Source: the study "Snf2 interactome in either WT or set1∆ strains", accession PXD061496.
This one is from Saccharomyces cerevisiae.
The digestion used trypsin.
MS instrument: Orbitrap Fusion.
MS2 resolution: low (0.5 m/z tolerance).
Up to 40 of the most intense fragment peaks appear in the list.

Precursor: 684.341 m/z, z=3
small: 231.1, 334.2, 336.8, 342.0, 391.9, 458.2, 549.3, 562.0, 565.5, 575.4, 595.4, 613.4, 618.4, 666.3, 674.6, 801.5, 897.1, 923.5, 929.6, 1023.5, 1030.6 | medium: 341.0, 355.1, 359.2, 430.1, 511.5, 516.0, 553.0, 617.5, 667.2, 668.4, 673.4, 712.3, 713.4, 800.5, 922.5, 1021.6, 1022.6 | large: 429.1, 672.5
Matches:
- [Carbamidomethyl]-FESQYPIVTEQPSAEIR	65%
- FE[Carbamidomethyl]SQYPIVTEQPSAEIR	5%
- something else	30%
Too few site-determining ions to place the modification firmly.
Marked peaks (first sequence): b2 334.2, y6^2+ 336.8, y7-H2O^2+ 391.9, b8^2+ 511.5, y9^2+ 516.0, b4 549.3, b9-H2O^2+ 553.0, b9^2+ 562.0, y10^2+ 565.5, y5 575.4, b10-H2O^2+ 617.5, y6 672.5, y6 iso1 673.4, b5 712.3, b5 iso1 713.4, y7 800.5, y7 iso1 801.5, b7 922.5, b7 iso1 923.5, y8 929.6, b8 1021.6, b8 iso1 1022.6, y9 1030.6